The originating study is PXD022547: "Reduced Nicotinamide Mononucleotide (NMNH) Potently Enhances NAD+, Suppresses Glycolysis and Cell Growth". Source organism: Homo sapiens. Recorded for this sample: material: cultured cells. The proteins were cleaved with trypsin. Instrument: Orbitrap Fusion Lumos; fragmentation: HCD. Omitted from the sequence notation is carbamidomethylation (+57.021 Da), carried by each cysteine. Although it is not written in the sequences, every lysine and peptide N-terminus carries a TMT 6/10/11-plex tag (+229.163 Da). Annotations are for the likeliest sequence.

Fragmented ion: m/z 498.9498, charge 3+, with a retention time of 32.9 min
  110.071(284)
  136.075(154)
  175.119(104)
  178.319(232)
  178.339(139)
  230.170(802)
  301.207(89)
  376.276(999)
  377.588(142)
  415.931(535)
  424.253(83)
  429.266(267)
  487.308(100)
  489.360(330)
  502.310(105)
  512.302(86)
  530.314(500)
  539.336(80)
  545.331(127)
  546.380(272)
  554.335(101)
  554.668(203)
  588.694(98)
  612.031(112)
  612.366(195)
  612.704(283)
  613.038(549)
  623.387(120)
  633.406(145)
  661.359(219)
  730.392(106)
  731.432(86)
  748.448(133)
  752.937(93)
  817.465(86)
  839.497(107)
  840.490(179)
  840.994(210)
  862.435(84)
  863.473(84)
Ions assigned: {"376.276": "y1+", "489.360": "y2+", "546.380": "y3+", "301.207": "b1+", "429.266": "b2+", "530.314": "b3+", "661.359": "b4+", "862.435": "b6+", "817.465": "y6-NH3+", "512.302": "b3-H2O+", "230.170": "intact tag"}
Potential peptides:
- AQTMSNSGIK: 99%
PTMs: only the fixed ones; Theoretical neutral mass: 1493.8278 Da; Bond coverage: 8 of 9; Taxon: Homo sapiens; Order taken from the database: S5-N6